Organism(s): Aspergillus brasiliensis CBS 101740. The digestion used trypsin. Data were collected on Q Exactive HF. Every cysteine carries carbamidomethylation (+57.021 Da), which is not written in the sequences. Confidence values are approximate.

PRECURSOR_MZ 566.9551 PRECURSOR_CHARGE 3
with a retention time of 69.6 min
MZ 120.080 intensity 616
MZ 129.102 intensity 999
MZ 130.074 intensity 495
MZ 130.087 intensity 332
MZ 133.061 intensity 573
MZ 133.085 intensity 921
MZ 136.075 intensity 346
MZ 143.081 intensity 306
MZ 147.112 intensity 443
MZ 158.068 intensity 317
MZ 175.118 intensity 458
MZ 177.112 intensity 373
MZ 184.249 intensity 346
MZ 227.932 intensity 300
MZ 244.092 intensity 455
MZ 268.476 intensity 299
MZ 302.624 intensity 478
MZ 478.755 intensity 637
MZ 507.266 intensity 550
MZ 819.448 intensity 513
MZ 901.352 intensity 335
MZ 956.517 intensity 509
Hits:
- DQTADLVHQALGAGFR (90%)
Modifications: none | Precursor error: -3.0 ppm | Bond coverage: 5 of 15 | Protein's organism: Aspergillus brasiliensis | Measured neutral mass: 1697.843 Da | Order not fixed by the main ion series: D1-Q2, T3-V7, Q9-L11, G12-F15
Identified fragments:
  120.080 imm(F)
  175.118 y1
  244.092 b2
  478.755 y9²⁺
  507.266 y5
  819.448 y8